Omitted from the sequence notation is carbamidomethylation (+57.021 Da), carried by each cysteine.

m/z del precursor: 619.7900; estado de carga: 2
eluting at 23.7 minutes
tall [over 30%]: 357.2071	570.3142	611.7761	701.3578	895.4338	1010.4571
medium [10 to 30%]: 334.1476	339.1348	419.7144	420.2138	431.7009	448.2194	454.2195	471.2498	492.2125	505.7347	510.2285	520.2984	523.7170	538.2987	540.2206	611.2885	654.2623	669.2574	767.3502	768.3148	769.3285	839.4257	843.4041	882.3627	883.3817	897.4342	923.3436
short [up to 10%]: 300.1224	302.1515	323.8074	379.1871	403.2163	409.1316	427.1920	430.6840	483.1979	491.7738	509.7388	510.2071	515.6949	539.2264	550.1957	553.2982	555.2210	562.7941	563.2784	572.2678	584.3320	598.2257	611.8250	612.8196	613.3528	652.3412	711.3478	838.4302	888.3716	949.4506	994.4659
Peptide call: DIDGHMVNLD[-18.0106]K
Probability correct: 0.85
Modifications: dehydration on D10; Elemental formula: C52H83N15O18S; Precursor mass error: -8.6 ppm; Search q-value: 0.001; Precursor neutral mass: 1237.565 Da
Fragment annotation:
357.2071  y3+
419.7144  y7++
448.2194  y8++
454.2195  y4-NH3+
471.2498  y4+
505.7347  y9++
553.2982  y5-NH3+
570.3142  y5+
669.2574  b6+
701.3578  y6+
768.3148  b7+
882.3627  b8+
895.4338  y8+
1010.4571  y9+

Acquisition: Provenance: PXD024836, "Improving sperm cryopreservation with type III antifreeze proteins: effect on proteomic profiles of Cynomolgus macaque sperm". The sample: organism: Macaca fascicularis; material: sperm. Digestion was done with trypsin. Instrument for these spectra: timsTOF Pro.